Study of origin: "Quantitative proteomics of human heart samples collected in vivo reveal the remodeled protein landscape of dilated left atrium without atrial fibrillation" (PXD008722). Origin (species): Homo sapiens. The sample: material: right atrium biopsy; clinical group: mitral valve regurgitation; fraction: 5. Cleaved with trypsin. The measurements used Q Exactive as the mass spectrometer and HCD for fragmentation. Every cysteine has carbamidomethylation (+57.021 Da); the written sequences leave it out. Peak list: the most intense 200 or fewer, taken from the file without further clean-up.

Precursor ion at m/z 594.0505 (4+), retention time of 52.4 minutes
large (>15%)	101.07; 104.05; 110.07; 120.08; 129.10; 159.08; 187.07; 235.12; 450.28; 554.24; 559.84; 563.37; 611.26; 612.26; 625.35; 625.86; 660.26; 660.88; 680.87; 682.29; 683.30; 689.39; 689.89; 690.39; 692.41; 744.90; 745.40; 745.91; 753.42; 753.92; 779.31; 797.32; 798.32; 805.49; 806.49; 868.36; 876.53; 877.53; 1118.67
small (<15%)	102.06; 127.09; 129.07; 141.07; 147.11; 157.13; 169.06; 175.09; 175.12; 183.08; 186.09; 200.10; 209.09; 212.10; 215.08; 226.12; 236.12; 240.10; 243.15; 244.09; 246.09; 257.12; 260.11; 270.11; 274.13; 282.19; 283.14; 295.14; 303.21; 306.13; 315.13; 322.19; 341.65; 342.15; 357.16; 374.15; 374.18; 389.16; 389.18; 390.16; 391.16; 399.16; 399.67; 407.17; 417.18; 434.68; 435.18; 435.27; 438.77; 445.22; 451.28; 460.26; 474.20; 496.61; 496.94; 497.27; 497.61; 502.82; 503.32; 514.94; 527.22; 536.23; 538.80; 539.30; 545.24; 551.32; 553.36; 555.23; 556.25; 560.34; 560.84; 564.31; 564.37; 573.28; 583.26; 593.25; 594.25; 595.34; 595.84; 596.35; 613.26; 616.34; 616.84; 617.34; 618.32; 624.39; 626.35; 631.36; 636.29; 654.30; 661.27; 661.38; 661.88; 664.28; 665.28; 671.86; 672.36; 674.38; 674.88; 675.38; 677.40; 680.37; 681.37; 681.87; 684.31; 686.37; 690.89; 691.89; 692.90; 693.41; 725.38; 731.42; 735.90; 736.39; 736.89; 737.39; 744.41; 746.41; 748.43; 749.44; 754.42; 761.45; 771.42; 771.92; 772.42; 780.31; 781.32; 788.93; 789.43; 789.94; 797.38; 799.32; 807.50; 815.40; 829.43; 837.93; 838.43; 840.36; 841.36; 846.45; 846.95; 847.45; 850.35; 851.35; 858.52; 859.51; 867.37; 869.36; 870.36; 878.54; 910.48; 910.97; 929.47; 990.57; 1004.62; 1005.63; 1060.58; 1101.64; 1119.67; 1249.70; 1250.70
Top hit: HPGDFGADAQGAMNKALELFRK
Est. probability: 99%
Chemical formula: C104H161N31O31S
Monoisotopic mass: 2372.1695 Da
Precursor error: +1.4 ppm
Cleavages seen: 19 of 21
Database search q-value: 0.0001
Protein match: Myoglobin (MB, P02144)
Location: 120-141
Species: Homo sapiens
Residues the ladder does not order: H1-P2, G3-D4
Interpreted peaks: 101.07 imm(Q), 102.06 imm(E), 104.05 imm(M), 110.07 imm(H), 120.08 imm(F), 129.07 internal GA, 129.10 y1-H2O, 147.11 y1, 159.08 internal AD-CO, 186.09 internal QG, 187.07 internal AD, 200.10 internal AQ, 235.12 b2, 236.12 b2 isotope, 243.15 internal NK, 244.09 internal GAD, 246.09 internal MN, 257.12 internal AQG, 260.11 internal GAM, 270.11 internal PGD, 274.13 b3-H2O, 282.19 y4²⁺, 303.21 y2, 306.13 b6²⁺, 315.13 internal DAQ, 341.65 b7²⁺, 342.15 b7²⁺ isotope, 374.15 internal GAMN, 374.18 internal MNK, 389.16 b4-H2O, 391.16 internal DFGA, 399.16 b8²⁺, 399.67 b8²⁺ isotope, 407.17 b4, 417.18 internal PGDF, 434.68 b9²⁺, 435.18 b9²⁺ isotope, 438.77 y7²⁺, 445.22 internal AMNK, 450.28 y3, 451.28 y3 isotope, 474.20 internal PGDFG, 502.82 y8²⁺, 503.32 y8²⁺ isotope, 527.22 b11²⁺, 536.23 b5-H2O, 545.24 internal PGDFGA, 551.32 y9-NH3²⁺, 554.24 b5, 555.23 b5 isotope, 559.84 y9²⁺, 560.34 y9²⁺ isotope, 560.84 y9²⁺ 2nd isotope, 563.37 y4, 564.37 y4 isotope, 583.26 a6, 611.26 b6, 612.26 b6 isotope, 613.26 b6 2nd isotope, 625.35 y10²⁺, 625.86 y10²⁺ isotope, 626.35 y10²⁺ 2nd isotope, 654.30 a7, 660.88 y11²⁺, 661.38 y11²⁺ isotope, 661.88 y11²⁺ 2nd isotope, 664.28 b7-H2O, 665.28 b7-H2O isotope, 680.87 y12-NH3²⁺, 681.37 y12-NH3²⁺ isotope, 681.87 y12-NH3²⁺ 2nd isotope, 682.29 b7, 683.30 b7 isotope, 689.39 y12²⁺, 689.89 y12²⁺ isotope, 690.39 y12²⁺ 2nd isotope, 690.89 y12²⁺ 3rd isotope, 692.41 y5, 693.41 y5 isotope, 744.41 y13-H2O²⁺, 744.90 y13-NH3²⁺, 745.40 y13-NH3²⁺ isotope, 745.91 y13-NH3²⁺ 2nd isotope, 746.41 y13-NH3²⁺ 3rd isotope, 753.42 y13²⁺, 753.92 y13²⁺ isotope, 754.42 y13²⁺ 2nd isotope, 779.31 b8-H2O, 780.31 b8-H2O isotope, 781.32 b8-H2O 2nd isotope, 788.93 y14²⁺, 789.43 y14²⁺ isotope, 789.94 y14²⁺ 2nd isotope, 797.32 b8, 798.32 b8 isotope, 799.32 b8 2nd isotope, 805.49 y6, 806.49 y6 isotope, 807.50 y6 2nd isotope, 837.93 y15-NH3²⁺, 838.43 y15-NH3²⁺ isotope, 840.36 a9, 841.36 a9 isotope, 846.45 y15²⁺, 846.95 y15²⁺ isotope, 847.45 y15²⁺ 2nd isotope, 850.35 b9-H2O, 851.35 b9-H2O isotope, 858.52 y7-H2O, 868.36 b9, 869.36 b9 isotope, 870.36 b9 2nd isotope, 876.53 y7, 877.53 y7 isotope, 878.54 y7 2nd isotope, 910.48 y17²⁺, 910.97 y17²⁺ isotope, 1004.62 y8, 1005.63 y8 isotope, 1101.64 y9-NH3, 1118.67 y9, 1119.67 y9 isotope, 1249.70 y10, 1250.70 y10 isotope